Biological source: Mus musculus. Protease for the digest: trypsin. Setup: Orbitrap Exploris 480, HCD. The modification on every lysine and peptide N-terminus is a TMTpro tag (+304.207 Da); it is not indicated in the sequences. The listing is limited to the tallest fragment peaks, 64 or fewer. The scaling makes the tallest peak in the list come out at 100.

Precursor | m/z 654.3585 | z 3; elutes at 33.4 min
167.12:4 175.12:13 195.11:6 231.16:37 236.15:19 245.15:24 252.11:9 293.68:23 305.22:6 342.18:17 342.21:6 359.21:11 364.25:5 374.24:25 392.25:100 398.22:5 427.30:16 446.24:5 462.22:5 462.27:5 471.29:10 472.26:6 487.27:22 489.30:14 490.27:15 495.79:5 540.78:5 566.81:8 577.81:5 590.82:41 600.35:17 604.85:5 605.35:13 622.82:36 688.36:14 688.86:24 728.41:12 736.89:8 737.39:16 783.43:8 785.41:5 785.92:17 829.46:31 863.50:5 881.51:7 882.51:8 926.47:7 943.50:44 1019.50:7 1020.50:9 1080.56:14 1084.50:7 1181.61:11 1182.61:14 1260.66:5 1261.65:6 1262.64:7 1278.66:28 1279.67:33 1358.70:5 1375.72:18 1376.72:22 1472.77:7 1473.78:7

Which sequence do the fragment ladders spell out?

The precursor's neutral mass is 1960.054 Da, given m/z 654.3585 and charge 3+.

y series, reading in from the C-terminus, initial value water plus a proton (19.018):
y1 175.12: +156.10 = R
y3 359.21: +184.09 = perhaps P + S (order unknown)
y? 487.27: +128.06 = perhaps Q, or A + G (order unknown)
y? 600.35: +113.08 = L/I
y? 728.41: +128.06 = Q
y? 829.46: +101.05 = T
y? 943.50: +114.04 = N
y? 1080.56: +137.06 = H
y? 1181.61: +101.05 = T
y? 1278.66: +97.05 = P
y? 1375.72: +97.06 = P
y? 1472.77: +97.05 = P
Mass difference, last y ion to MH+: 488.29 = perhaps P + S, after taking off the terminal +304.21 (order unknown)

Beginning at a proton (1.007), read the b ions from the N-terminus:
b1 392.25: +391.24 = S with the terminal +304.21
b2 489.30: +97.05 = P
b? 881.51: +392.21 = a stretch of undetermined residues

Together the steps give SPPPPTHNTQL[128.06][184.09]R, with each open stretch written as its mass. L = Leu or Ile.

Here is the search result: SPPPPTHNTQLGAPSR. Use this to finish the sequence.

The gap of 128.06 is GA, calculated 128.059.
The gap of 184.09 is PS, calculated 184.085.
Calculated mass 1960.045 Da; observed 1960.054 Da.

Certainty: very strong, 99%
Peaks accounted for:
ion	m/z
y1	175.12
y3	359.21
y5	487.27
y6	600.35
y7	728.41
y8	829.46
y9	943.50
y9++	472.26
y10	1080.56
y10++	540.78
y11	1181.61
y12	1278.66
y13	1375.72
y13++	688.36
y14	1472.77
y14++	736.89
y15++	785.41
b1	392.25
b2	489.30
b6	881.51
b8++	566.81
y3-NH3	342.18
y9-NH3	926.47
y12-H2O	1260.66
y13-NH3	1358.70
b2-H2O	471.29
b6-H2O	863.50
a1	364.25
int(PP-CO)	167.12
int(PP)	195.11
int(HN)	252.11
int(PPPPT)	490.27
intact tag	305.22
b6 13C	882.51
y11 13C	1182.61
y12-H2O 13C	1261.65
y12-H2O 13C2	1262.64
y12 13C	1279.67
y13 13C	1376.72
y14 13C	1473.78